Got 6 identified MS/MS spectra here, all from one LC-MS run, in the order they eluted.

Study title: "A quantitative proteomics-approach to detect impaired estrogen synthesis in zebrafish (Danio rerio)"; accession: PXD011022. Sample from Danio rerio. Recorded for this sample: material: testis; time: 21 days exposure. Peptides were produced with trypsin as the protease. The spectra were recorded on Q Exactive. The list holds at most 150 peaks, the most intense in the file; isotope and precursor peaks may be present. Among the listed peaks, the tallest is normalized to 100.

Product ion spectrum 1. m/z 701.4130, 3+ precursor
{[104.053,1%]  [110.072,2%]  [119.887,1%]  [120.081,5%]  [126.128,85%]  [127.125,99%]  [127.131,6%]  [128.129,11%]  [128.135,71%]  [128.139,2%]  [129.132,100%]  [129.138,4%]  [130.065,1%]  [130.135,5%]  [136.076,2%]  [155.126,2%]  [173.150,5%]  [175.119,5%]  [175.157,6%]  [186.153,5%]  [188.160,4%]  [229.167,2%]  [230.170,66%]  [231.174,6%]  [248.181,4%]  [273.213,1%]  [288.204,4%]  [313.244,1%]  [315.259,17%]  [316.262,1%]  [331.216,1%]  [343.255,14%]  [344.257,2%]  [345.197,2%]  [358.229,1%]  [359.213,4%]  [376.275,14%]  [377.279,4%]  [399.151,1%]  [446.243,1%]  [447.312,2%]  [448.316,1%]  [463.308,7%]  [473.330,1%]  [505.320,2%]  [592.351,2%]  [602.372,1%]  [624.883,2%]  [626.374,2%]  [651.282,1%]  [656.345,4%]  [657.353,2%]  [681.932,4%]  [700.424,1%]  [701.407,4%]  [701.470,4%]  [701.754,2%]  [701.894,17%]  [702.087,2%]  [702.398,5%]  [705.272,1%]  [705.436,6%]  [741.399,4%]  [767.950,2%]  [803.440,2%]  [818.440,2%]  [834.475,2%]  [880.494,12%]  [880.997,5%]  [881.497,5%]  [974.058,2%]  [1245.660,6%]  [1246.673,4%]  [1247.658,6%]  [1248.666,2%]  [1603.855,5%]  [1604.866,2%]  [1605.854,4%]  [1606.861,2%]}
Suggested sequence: (tmt)-LPEGDLGK(tmt)EIESK(tmt) (confidence 99%)
Mods: a TMT 6/10/11-plex tag on the N-terminus, a TMT 6/10/11-plex tag on K8 and a TMT 6/10/11-plex tag on K13
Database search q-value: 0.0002
Organism: Danio rerio
Matched peaks: y1 at 376.28, y2 at 463.31, y3 at 592.35, y4 at 705.44, y5 at 834.48, y7 2+ at 624.88, y12 2+ at 880.49, b1 at 343.26, b4 at 626.37, b5 at 741.40, a1 at 315.26, internal PEGD at 399.15, tag ion at 230.17, reporter ion at 126.13, reporter ion at 127.13, reporter ion at 127.13, reporter ion at 128.13, reporter ion at 128.14, reporter ion at 128.14, reporter ion at 129.13, reporter ion at 129.14, reporter ion at 130.14, tag ion isotope at 231.17, a1 isotope at 316.26, b1 isotope at 344.26, y1 isotope at 377.28, y12 2+ isotope at 881.00, y12 2+ 2nd isotope at 881.50

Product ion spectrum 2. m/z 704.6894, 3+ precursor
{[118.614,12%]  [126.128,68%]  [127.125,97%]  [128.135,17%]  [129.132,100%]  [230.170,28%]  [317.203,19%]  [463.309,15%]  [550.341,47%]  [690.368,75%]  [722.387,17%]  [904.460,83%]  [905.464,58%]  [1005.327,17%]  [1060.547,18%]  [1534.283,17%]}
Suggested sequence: (tmt)-SPFEVDVGMAQGDSSK(tmt) (confidence 90%)
Mods: a TMT 6/10/11-plex tag on the N-terminus and a TMT 6/10/11-plex tag on K16
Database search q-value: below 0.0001
Organism: Danio rerio
Matched peaks: y2 at 463.31, y3 at 550.34, y5 at 722.39, b1 at 317.20, b4 at 690.37, b6 at 904.46, b8 at 1060.55, tag ion at 230.17, reporter ion at 126.13, reporter ion at 127.13, reporter ion at 128.14, reporter ion at 129.13, b6 isotope at 905.46

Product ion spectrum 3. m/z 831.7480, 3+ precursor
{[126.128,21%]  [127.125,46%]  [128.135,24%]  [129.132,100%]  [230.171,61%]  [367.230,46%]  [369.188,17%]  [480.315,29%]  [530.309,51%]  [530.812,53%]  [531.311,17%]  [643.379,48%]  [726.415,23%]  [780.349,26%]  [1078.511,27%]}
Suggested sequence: (tmt)-HLYTLDGGDTINALC(cam)FSPNR (confidence 90%)
Mods: a TMT 6/10/11-plex tag on the N-terminus and carbamidomethylation on C15
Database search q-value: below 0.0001
Organism: Danio rerio
Matched peaks: y6 at 780.35, y9 at 1078.51, b1 at 367.23, b2 at 480.32, b3 at 643.38, y3-NH3 at 369.19, b4-H2O at 726.42, tag ion at 230.17, reporter ion at 126.13, reporter ion at 127.13, reporter ion at 128.14, reporter ion at 129.13

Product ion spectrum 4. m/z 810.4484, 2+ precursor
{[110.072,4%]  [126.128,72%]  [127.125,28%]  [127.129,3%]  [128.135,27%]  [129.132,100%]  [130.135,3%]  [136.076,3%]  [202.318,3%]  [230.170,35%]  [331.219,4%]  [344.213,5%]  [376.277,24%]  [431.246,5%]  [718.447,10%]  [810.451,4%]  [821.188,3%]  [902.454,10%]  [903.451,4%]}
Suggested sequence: (tmt)-NSWGLDWGVK(tmt) (confidence 90%)
Mods: a TMT 6/10/11-plex tag on the N-terminus and a TMT 6/10/11-plex tag on K10
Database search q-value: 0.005
Organism: Danio rerio
Matched peaks: y1 at 376.28, y4 at 718.45, b1 at 344.21, b2 at 431.25, b6 at 902.45, prec 2+ at 810.45, tag ion at 230.17, reporter ion at 126.13, reporter ion at 127.13, reporter ion at 127.13, reporter ion at 128.14, reporter ion at 129.13, reporter ion at 130.14, b6 isotope at 903.45

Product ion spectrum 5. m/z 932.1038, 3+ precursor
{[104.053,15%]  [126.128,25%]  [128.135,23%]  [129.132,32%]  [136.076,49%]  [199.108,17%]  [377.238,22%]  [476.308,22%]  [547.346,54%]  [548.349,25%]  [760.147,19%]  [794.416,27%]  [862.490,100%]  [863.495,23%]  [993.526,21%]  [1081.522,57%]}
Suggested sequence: (tmt)-FVAISDMYEPTDDGTESQVFASR (confidence 90%)
Mods: a TMT 6/10/11-plex tag on the N-terminus
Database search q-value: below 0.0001
Organism: Danio rerio
Matched peaks: y7 at 794.42, y10 at 1081.52, b1 at 377.24, b2 at 476.31, b3 at 547.35, b6 at 862.49, b7 at 993.53, internal PT at 199.11, M immonium at 104.05, Y immonium at 136.08, reporter ion at 126.13, reporter ion at 128.14, reporter ion at 129.13, b3 isotope at 548.35, b6 isotope at 863.50

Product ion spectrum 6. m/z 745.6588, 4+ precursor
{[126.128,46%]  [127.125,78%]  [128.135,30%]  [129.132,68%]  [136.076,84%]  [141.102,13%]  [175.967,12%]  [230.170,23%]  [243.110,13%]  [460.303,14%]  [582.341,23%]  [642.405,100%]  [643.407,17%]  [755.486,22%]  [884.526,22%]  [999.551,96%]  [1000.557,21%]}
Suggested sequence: (tmt)-LLADLEDYLNQLWEDK(tmt)EGK(tmt) (confidence 90%)
Mods: a TMT 6/10/11-plex tag on the N-terminus, a TMT 6/10/11-plex tag on K16 and a TMT 6/10/11-plex tag on K19
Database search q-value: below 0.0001
Organism: Danio rerio
Matched peaks: y4 2+ at 460.30, y6 2+ at 582.34, b4 at 642.41, b5 at 755.49, b6 at 884.53, b7 at 999.55, internal NQ at 243.11, Y immonium at 136.08, tag ion at 230.17, reporter ion at 126.13, reporter ion at 127.13, reporter ion at 128.14, reporter ion at 129.13, b4 isotope at 643.41, b7 isotope at 1000.56